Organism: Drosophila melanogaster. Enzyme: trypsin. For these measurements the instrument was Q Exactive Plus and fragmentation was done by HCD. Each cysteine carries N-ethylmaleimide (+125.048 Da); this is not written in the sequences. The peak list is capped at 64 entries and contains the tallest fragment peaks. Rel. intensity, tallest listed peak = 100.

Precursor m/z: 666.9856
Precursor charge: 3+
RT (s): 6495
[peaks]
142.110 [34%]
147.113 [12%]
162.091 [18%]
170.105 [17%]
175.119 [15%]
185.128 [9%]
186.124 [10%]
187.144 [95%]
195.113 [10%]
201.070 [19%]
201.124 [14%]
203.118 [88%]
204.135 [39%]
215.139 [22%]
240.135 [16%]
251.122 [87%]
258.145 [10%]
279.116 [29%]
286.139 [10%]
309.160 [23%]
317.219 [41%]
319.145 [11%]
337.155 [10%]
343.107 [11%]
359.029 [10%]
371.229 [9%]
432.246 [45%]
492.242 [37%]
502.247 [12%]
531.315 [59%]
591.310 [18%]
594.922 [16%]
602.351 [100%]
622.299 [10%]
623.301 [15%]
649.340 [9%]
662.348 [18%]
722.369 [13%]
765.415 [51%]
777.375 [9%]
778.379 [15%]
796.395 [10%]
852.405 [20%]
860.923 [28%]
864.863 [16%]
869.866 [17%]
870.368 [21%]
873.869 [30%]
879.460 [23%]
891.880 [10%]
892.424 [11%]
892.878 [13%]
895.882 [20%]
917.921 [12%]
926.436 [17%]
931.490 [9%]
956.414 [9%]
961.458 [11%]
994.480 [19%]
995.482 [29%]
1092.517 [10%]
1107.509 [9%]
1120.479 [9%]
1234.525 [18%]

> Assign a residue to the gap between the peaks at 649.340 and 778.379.
Gap 129.039: glutamate (E), residue mass 129.043.

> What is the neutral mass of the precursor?
The neutral mass is 1997.935 Da, from (m/z − 1.00728) × 3.

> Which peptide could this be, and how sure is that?
FMEKLENCNYAVDLGK
Reliability: 99%
Also possible: n/a

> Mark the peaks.
602.351 y6, 251.122 a2, 531.315 y5, 765.415 y7, 432.246 y4, 317.219 y3, 204.135 y2, 279.116 b2, 860.923 y14^2+, 879.460 y8, 852.405 y14-NH3^2+, 1234.525 b9, 926.436 y15^2+, 240.135 int(EK-H2O), 778.379 b6, 147.113 y1, 343.107 int(NC), 892.424 b7, 796.395 y13^2+, 186.124 y2-H2O, 258.145 int(EK), 286.139 int(AVD), 1107.509 y9, 1120.479 b8, 371.229 int(EKL), 649.340 b5